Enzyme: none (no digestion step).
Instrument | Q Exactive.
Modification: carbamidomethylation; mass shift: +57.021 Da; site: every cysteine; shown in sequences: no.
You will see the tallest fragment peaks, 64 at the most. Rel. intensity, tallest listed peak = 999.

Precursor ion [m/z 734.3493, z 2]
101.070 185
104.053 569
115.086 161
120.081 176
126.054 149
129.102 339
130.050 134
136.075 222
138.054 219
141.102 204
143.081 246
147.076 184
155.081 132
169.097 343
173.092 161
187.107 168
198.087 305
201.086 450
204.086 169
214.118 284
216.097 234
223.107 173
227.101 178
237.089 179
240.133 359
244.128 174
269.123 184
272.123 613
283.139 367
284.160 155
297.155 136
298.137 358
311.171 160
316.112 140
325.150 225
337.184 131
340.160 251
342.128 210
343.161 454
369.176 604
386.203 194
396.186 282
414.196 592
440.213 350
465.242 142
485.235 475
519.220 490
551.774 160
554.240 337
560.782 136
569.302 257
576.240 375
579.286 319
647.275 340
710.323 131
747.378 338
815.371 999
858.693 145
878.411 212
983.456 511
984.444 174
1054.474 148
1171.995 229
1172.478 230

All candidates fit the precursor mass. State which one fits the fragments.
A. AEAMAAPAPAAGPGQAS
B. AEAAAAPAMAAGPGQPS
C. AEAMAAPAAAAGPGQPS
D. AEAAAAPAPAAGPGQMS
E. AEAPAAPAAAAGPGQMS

D fits best. Matches (b and y ions) = 2 for A, 7 for B, 4 for C, 11 for D and 8 for E.

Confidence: almost certain
Peaks accounted for: immonium Q (101.070); immonium M (104.053); a2 (173.092); b2 (201.086); AAA internal (214.118); y2 (237.089); AAP internal (240.133); a3 (244.128); b3 (272.123); PGQ internal (283.139); PAAG internal (297.155); AAAP internal (311.171); b4-H2O (325.150); APAP internal (337.184); GPGQ internal (340.160); b4 (343.161); a5 (386.203); b5-H2O (396.186); b5 (414.196); PAPAAG internal (465.242); b6 (485.235); y5 (519.220); y6 (576.240); y7 (647.275); y9 (815.371); y11 (983.456)